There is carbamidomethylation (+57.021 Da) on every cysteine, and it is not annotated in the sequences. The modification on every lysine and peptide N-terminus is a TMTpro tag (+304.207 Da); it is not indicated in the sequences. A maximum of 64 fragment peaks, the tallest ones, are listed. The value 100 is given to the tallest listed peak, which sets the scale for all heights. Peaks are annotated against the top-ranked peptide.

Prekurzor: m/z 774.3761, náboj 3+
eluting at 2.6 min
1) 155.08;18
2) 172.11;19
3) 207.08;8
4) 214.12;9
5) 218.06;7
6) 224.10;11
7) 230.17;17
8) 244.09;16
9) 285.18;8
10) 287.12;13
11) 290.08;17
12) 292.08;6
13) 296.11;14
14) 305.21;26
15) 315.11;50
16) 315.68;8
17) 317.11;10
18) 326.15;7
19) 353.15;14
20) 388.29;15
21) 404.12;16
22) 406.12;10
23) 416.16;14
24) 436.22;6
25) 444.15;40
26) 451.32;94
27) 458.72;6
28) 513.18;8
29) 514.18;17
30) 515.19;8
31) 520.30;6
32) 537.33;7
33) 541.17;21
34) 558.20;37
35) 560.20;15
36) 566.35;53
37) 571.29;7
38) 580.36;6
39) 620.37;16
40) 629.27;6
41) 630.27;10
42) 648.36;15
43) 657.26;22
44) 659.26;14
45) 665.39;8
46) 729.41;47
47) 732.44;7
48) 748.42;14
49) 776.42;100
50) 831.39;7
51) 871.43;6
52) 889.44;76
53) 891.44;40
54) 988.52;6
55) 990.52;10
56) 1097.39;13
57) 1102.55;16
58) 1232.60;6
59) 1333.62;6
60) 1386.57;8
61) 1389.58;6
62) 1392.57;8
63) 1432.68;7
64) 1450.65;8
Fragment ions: y1 451.32, y2 566.35, y3 729.41, y4 889.44, y5 988.52, y6 1102.55, b2 520.30, b3 648.36, b4 776.42, b9 1333.62, b10 1432.68, y4-H2O 871.43, y4-H2O(2+) 436.22, a3 620.37, internal PGC 315.11, internal CEN 404.12, internal PGCE 444.15, internal PGCEN 558.20, internal PGCENV 657.26, intact tag 305.21
Sequence: NTQQPGCENVCYDK, 0.99
Elemental formula: C84[13C]14H155N23[15N]4O33S2
Calculated mass: 2320.1073 Da
Precursor error: -0.4 ppm
Intensity explained: 56%
Bond coverage: 9 of 13
From protein: Gap junction alpha-1 protein (GJA1, P17302)
Protein's organism: Homo sapiens
Peptide ends: one end was not made by the enzyme
Residues whose order the peaks leave open: N1-T2, P5-E8

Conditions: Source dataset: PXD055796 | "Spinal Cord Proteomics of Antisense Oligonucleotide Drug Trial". The material is from Homo sapiens. Recorded for this sample: run type: fraction series; material: spinal cord tissue; extract: high-pH reversed-phase peptide fraction; fraction: 56. Proteolysis was carried out with trypsin. Acquisition details: instrument Orbitrap Astral, fragmentation HCD.